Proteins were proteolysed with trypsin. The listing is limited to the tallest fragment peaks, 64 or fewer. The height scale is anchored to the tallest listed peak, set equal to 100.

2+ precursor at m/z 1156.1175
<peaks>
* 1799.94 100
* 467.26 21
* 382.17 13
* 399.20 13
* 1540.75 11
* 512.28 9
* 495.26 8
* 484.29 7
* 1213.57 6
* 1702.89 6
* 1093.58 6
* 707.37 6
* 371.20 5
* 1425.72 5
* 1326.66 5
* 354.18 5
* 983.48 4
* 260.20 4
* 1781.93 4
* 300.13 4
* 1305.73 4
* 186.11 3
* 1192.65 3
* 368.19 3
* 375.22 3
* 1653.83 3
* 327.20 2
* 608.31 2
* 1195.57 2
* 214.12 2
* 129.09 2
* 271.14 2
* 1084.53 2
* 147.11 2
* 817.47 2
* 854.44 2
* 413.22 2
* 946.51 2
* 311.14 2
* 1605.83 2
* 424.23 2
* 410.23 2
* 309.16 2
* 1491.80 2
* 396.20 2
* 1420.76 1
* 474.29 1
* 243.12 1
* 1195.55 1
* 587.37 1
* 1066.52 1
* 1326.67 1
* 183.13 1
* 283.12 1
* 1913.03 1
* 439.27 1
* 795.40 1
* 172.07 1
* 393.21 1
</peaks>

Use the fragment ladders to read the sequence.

The uncharged mass of the precursor at m/z 1156.1175 (2+) is 2310.220 Da.

y ladder as read from the C-terminus, with water plus a proton (19.018) as the base:
y1 147.11: +128.09 = K
y2 260.20: +113.09 = L/I
y3 375.22: +115.02 = D
y4 474.29: +99.07 = V
y5 587.37: +113.08 = L/I
y7 817.47: +230.10 = a gap that could be E + T, or M + V
y8 946.51: +129.04 = E
y9 1093.58: +147.07 = F
y10 1192.65: +99.07 = V
y11 1305.73: +113.08 = L/I
y12 1420.76: +115.03 = D
y13 1491.80: +71.04 = A
y14 1605.83: +114.03 = N
y15 1702.89: +97.06 = P
y16 1799.94: +97.05 = P
y17 1913.03: +113.09 = L/I
From the last y ion to the whole peptide (MH+): 398.20 = a gap, left open

Reading the b ions from the N-terminus, with a proton (1.007) as the start:
b(n) 300.13: +299.12 = a gap, left open
b(n) 399.20: +99.07 = V
b(n) 512.28: +113.08 = L/I

These singly charged ions give only part of the sequence: [299.12 Da]VLPPNADLVFE[230.10 Da]LVDLK. Any L could be I.

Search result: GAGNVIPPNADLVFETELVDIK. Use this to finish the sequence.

299.12: GAGN, 299.123 by calculation
230.10: TE, 230.090 by calculation
Whole peptide: calculated 2310.211 Da, measured 2310.220.

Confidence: secure
Peak annotations: y16 at 1799.94, b5-NH3 at 382.17, b5 at 399.20, b6 at 512.28, b6-NH3 at 495.26, a6 at 484.29, y15 at 1702.89, y9 at 1093.58, a5 at 371.20, y2 at 260.20, y16-H2O at 1781.93, b4 at 300.13, y11 at 1305.73, y10 at 1192.65, y3 at 375.22, internal NVI at 327.20, internal PPNADL at 608.31, internal NV at 214.12, y1 at 147.11, y7 at 817.47, y8 at 946.51, y14 at 1605.83, internal PPN at 309.16, y13 at 1491.80, y12 at 1420.76, y4 at 474.29, y5 at 587.37, y17 at 1913.03, internal GN at 172.07